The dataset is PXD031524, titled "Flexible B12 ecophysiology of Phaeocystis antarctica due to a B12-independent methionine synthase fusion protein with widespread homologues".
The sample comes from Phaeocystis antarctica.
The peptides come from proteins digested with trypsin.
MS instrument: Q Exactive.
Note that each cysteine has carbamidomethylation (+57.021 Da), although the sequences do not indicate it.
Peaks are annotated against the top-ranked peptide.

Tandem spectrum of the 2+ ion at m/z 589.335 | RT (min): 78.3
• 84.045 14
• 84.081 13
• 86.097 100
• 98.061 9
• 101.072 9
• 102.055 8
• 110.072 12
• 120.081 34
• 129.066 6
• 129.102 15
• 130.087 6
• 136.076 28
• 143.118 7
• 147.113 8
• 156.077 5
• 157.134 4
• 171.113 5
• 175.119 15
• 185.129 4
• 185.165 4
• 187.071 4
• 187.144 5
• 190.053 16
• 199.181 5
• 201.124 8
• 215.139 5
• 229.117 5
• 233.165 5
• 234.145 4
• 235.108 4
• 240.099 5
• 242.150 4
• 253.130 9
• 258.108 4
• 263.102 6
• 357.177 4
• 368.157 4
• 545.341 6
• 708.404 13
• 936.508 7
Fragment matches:
175.119 → y1 +R
545.341 → y5
708.404 → y6 +Y
936.508 → y8 +DL
129.066 → b2 +AG
242.150 → b3 +L
357.177 → b4 +D
101.072 → a2
143.118 → internal GL-CO
171.113 → internal GL
187.144 → internal TL-CO
201.124 → internal VT
215.139 → internal TL
229.117 → internal LD
86.097 → imm. L/I
136.076 → imm. Y
ID: AGLDLYGVTLR
Estimated confidence: 99%
Bonds covered: 6 of 10
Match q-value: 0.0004
Precursor neutral mass: 1176.655 Da
Order taken from the database: A1-G2, G7-L10